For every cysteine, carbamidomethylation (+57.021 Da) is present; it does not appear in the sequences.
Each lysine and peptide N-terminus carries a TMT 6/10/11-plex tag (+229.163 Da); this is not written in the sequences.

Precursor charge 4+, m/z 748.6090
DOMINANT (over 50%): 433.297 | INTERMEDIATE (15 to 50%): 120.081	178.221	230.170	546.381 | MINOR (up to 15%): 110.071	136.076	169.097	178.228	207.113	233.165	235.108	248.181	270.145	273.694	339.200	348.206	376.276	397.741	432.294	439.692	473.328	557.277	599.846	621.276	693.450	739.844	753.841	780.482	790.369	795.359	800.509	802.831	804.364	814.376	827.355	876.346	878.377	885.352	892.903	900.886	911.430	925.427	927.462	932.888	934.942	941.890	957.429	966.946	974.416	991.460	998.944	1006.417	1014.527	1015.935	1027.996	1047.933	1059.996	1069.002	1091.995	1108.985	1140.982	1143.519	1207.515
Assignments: 376.28 (y1 +K), 433.30 (y2 +G), 546.38 (y3 +L), 273.69 (y3++), 693.45 (y4 +F), 780.48 (y5 +S), 927.46 (y14++), 621.28 (b3 +M[Oxidation]ED), 878.38 (b5 +QE), 991.46 (b6 +L), 885.35 (b12++), 941.89 (b13++ +L), 1006.42 (b14++ +E), 557.28 (b3-CH4SO), 814.38 (b5-CH4SO), 1207.52 (b8-H3PO4), 876.35 (b12-H2O++), 892.90 (b13-H3PO4++), 932.89 (b13-H2O++), 957.43 (b14-H3PO4++), 1047.93 (b15-H2O++), 1140.98 (b17-H2O++), 207.11 (int. SF-CO), 235.11 (int. SF), 110.07 (Imm-H), 120.08 (Imm-F), 230.17 (cleaved tag)
Possible sequences:
1) M[Oxidation]EDQELM[Oxidation]S[Phospho]PEHTLETVSFLGK	95%
2) M[Oxidation]EDQELM[Oxidation]SPEHT[Phospho]LETVSFLGK	5%
These differ only in where the modification sits.
Mods: oxidation on M1, oxidation on M7 and phosphorylation on S8; Elemental formula: C120[13C]8H206N27[15N]2O46PS2; Precursor mass error: +0.3 ppm; Explained intensity: 66%; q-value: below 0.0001; Source protein: Nestin (Nes, Q6P5H2); Position in protein: 616-636; Taxon: Mus musculus; Observed mass: 2990.407 Da

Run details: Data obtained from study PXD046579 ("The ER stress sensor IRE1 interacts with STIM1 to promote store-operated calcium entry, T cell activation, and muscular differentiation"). Sample from Mus musculus. The sample: strain: mouse embryonic fibroblasts; material: cells; medium: 25 mM glucose medium; extract: Fe-NTA phosphopeptide enrichment; mixed genotypes: IRE1 knockout and IRE1 knockout with IRE1-HA re-expression. Protease used: trypsin. Mass spectrometer Orbitrap Fusion Lumos, fragmentation HCD.